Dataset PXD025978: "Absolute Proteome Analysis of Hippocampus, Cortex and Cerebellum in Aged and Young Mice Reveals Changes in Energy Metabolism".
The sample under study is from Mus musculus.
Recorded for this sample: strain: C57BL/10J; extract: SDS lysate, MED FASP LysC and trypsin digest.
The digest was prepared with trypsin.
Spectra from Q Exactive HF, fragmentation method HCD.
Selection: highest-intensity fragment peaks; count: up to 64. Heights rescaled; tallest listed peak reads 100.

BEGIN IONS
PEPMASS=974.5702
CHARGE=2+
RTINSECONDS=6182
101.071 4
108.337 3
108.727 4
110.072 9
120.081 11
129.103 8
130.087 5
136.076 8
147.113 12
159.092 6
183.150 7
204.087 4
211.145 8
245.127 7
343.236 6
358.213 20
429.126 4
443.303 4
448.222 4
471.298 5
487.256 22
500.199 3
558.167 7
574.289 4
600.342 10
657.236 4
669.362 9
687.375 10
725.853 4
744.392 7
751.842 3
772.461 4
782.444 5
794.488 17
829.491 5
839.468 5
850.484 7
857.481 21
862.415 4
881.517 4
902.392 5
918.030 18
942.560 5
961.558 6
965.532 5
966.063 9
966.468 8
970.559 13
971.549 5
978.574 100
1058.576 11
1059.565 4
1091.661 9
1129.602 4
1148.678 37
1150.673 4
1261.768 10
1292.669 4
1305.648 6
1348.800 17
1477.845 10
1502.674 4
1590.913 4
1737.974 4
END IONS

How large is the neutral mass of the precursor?
1947.126 Da = 2 × (m/z − 1.00728).

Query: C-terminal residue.
The residue is lysine (K).

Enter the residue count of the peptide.
It has 18 residues.

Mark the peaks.
147.11  y1
343.24  y3
794.49  y7
881.52  y8
978.57  y9
1091.66  y10
1148.68  y11
1261.77  y12
1348.80  y13
1477.85  y14
1590.91  y15
1737.97  y16
918.03  y17++
211.15  b2
358.21  b3
471.30  b4
600.34  b5
687.38  b6
857.48  b8
970.56  b9
129.10  y1-H2O
130.09  y1-NH3
961.56  y9-NH3
669.36  b6-H2O
782.44  b7-H2O
839.47  b8-H2O
183.15  a2
443.30  a4
966.06  parent-NH3++
245.13  int(PF)
487.26  int(PFLE)
574.29  int(PFLES)
120.08  imm F

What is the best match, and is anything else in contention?
IPFLESLGLPSPPRTPVK, 99%

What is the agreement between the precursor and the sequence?
From the calculated m/z, 974.5669, an error of +3.3 ppm follows.

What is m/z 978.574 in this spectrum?
Ion: y9. m/z: 978.574. Corresponds to the last 9 residues (PSPPRTPVK), charge 1+.

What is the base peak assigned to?
That peak, m/z 978.574, is y9: the last 9 residues (PSPPRTPVK), charge 1+.

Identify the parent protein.
Anion exchange protein (Slc4a4, E9Q8N8), residues 1050 to 1067.